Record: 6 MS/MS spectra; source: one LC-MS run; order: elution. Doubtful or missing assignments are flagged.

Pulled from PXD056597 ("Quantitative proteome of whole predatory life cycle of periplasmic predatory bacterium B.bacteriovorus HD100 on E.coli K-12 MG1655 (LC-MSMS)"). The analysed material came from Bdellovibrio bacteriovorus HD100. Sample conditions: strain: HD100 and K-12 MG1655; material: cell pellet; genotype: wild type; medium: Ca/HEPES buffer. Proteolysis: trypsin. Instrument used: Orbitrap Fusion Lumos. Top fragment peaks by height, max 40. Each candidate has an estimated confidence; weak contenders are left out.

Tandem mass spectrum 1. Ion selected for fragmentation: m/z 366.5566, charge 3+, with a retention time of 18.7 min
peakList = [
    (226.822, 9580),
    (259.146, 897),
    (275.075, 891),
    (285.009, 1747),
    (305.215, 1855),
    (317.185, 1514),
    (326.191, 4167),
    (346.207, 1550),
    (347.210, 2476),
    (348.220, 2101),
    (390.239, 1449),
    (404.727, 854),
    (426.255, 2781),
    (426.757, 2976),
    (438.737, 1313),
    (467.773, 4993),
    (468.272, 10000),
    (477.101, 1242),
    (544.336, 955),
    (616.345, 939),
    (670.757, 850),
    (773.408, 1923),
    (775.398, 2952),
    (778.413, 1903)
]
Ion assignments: no ion series assigned
What it could be: no reliable match

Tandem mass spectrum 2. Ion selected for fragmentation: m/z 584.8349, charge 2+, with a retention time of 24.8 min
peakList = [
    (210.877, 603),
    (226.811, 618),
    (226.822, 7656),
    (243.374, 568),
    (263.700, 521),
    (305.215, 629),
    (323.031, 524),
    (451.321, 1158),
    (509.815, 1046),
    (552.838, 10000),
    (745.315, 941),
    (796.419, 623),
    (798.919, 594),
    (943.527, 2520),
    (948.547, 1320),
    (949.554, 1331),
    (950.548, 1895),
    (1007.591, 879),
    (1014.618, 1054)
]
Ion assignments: no ion series assigned
What it could be: none found

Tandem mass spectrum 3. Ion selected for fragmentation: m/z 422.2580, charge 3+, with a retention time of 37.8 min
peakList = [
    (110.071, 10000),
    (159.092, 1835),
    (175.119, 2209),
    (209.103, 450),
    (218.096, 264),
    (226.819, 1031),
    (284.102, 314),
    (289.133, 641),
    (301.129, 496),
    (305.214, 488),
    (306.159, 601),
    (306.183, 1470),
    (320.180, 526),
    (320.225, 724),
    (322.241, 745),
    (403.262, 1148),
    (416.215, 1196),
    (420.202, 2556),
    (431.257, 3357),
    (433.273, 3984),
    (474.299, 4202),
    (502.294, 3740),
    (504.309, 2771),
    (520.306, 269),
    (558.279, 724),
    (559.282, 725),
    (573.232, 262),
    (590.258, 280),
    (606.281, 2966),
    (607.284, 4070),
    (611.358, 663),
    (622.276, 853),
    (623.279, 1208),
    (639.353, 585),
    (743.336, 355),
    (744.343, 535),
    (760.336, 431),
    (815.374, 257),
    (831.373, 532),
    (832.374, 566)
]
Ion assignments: no ion series assigned
What it could be: unassigned

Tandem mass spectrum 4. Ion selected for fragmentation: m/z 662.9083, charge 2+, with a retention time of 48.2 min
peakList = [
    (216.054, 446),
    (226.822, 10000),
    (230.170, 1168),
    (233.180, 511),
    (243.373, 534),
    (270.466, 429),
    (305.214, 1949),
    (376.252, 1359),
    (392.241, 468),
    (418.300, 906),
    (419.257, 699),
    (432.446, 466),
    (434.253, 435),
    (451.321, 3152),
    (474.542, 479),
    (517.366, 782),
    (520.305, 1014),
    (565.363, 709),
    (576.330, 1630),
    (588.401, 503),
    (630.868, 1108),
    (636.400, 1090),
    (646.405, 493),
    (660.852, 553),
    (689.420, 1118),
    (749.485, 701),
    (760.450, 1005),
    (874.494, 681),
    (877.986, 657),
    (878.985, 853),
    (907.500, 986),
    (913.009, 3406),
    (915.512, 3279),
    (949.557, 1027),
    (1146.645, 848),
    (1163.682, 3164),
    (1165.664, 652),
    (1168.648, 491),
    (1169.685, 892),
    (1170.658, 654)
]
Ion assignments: 451.32 is y1 +K(tmtpro); 565.36 is y2 +N; 636.40 is y3 +A; 749.49 is y4 +L; 949.56 is y6 +AE; 376.25 is b1 +(tmtpro)-A; 576.33 is b3 +AE; 689.42 is b4 +L; 760.45 is b5 +A; 874.49 is b6 +N; 305.21 is tag ion
What it could be:
1. (tmtpro)-AAELANK(tmtpro) 80%

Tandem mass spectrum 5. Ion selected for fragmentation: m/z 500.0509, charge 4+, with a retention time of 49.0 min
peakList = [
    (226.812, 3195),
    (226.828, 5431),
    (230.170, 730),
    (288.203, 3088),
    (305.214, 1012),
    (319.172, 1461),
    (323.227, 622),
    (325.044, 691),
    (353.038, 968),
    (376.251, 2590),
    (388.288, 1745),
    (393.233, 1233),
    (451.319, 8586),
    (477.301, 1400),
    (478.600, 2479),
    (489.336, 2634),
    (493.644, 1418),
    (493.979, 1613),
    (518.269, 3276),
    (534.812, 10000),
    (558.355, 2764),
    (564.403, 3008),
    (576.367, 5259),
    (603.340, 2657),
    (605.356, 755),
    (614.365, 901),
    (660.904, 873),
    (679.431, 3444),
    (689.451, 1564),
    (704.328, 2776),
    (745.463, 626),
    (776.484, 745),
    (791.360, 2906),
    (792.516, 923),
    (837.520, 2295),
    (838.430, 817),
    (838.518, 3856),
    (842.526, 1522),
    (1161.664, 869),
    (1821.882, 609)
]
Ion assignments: 451.32 is y1 +K(tmtpro); 564.40 is y2 +L; 679.43 is y3 +D; 792.52 is y4 +I; 477.30 is b3++ +(tmtpro)-K(tmtpro)SE; 534.81 is b4++ +D; 603.34 is b5++ +H; 478.60 is b7+++ +ID; 305.21 is tag ion
What it could be:
1. (tmtpro)-K(tmtpro)SEDHIDLK(tmtpro) 95%
Modified residues: a TMTpro tag on the N-terminus, a TMTpro tag on K1 and a TMTpro tag on K9
Mass error: -1.5 ppm
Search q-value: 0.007

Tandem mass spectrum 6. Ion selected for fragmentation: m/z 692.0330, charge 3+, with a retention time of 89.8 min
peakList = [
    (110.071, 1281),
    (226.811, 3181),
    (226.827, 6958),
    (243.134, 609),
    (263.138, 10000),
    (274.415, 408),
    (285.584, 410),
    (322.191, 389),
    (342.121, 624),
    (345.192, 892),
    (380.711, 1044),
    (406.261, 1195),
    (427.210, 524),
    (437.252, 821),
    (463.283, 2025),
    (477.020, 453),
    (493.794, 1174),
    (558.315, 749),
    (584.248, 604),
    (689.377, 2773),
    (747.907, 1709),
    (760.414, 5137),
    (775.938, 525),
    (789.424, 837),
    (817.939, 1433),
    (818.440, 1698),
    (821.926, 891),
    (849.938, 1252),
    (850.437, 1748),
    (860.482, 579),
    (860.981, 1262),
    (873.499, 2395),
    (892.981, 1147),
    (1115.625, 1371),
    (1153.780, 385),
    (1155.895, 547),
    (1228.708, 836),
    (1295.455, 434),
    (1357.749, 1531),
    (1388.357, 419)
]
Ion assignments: no ion series assigned
What it could be: unknown